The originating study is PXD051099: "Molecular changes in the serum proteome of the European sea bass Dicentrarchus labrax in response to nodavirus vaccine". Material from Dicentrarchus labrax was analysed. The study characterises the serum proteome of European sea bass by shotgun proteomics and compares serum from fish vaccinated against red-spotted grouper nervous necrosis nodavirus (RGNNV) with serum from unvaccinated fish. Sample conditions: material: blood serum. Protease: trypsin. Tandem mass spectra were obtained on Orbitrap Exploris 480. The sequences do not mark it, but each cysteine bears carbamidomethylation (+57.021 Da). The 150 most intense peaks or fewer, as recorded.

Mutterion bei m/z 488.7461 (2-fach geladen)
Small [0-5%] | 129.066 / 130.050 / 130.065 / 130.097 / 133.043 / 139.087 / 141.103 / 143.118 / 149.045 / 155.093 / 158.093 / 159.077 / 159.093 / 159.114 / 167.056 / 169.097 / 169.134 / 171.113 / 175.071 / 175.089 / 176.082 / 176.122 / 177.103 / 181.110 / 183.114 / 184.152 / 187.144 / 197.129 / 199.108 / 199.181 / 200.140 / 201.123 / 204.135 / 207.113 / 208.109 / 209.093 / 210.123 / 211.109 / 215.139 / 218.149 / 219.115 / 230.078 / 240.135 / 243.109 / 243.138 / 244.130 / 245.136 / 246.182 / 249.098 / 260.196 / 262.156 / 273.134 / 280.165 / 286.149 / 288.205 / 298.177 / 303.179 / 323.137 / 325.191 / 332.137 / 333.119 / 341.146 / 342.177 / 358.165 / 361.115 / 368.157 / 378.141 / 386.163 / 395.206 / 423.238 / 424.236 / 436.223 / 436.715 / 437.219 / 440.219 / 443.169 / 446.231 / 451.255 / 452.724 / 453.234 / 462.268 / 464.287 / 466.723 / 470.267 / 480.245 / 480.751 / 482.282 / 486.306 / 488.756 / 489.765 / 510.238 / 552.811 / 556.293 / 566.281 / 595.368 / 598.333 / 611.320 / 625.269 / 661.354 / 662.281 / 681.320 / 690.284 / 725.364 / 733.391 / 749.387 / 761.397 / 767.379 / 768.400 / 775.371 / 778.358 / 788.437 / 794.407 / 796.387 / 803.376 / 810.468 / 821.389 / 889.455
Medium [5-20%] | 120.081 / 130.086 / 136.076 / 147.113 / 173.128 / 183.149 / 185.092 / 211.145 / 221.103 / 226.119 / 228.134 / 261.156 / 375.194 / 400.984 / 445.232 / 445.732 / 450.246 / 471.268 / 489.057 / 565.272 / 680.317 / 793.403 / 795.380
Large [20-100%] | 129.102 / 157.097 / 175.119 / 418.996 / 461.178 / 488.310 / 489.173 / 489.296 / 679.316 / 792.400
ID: SPLNDFQR
Estimated probability: 99%
Molecular formula: C42H65N13O14
Intensity explained: 28%
Bonds covered: 7 of 7
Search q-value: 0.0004
Protein match: Macrophage stimulating 1 (mst1, A0A8P4K5J9)
Organism: Dicentrarchus labrax
Observed mass: 975.478 Da
Order not shown by the fragments: none
Identified fragments: 679.316 y5, 792.400 y6, 157.097 a2, 175.119 y1, 185.092 b2, 793.403 y6 13C, 120.081 F immonium, 445.232 y7++, 680.317 y5 13C, 450.246 y3, 565.272 y4, 445.732 y7++ 13C, 280.165 b3-H2O, 889.455 y7, 794.407 y6 13C2, 298.177 b3, 158.093 y1-NH3, 436.715 y7-NH3++, 303.179 y2, 436.223 y7-H2O++, 681.320 y5 13C2, 176.122 y1 13C, 286.149 y2-NH3, 775.371 y6-NH3, 446.231 y7++ 13C2